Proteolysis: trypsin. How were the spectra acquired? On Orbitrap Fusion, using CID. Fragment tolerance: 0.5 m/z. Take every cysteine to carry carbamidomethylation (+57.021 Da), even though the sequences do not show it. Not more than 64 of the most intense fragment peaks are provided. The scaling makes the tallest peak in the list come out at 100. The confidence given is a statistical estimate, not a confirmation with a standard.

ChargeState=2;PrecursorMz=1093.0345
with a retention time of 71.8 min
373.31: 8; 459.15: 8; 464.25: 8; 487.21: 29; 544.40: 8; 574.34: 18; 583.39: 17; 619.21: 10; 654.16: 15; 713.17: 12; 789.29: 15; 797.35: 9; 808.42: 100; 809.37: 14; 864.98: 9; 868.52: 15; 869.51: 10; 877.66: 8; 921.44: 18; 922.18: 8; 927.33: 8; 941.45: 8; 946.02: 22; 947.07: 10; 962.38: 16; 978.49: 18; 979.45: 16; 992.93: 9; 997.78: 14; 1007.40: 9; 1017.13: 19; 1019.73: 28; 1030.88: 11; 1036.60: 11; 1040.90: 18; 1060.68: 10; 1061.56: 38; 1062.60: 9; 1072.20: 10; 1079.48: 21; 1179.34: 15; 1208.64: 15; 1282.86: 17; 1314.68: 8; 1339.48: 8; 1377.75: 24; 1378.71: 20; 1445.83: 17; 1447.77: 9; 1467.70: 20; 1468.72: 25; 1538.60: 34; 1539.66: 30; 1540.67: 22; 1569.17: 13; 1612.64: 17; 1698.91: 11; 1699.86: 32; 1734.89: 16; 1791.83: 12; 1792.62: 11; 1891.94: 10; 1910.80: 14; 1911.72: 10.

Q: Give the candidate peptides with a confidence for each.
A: {"FM[+15.9949]VGPVACEVTGISFSPDQK": "99%"}

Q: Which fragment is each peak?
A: {"y4": 487.21, "y5": 574.34, "y7": 808.42, "y8": 921.44, "y9": 978.49, "y10": 1079.48, "y13": 1467.70, "y14": 1538.60, "y16": 1734.89, "y17": 1791.83, "y18 2+": 946.02, "y19 2+": 1019.73, "b9": 1007.40, "b13": 1377.75, "b16": 1698.91, "b18": 1910.80, "y3-NH3": 373.31, "y10-H2O": 1061.56, "y7 isotope": 809.37, "y10-H2O isotope": 1062.60, "b13 isotope": 1378.71, "y14 isotope": 1539.66, "b18 isotope": 1911.72}

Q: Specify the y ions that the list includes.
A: y4, y5, y7, y8, y9, y10, y13, y14, y16, y17, y18 and y19.

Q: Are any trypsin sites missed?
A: None present.

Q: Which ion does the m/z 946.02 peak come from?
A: That's y18 2+ at m/z 946.02, in other words the last 18 residues (VGPVACEVTGISFSPDQK), charge 2+.

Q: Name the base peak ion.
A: mz=808.42; ion=y7; description=the last 7 residues (SFSPDQK), charge 1+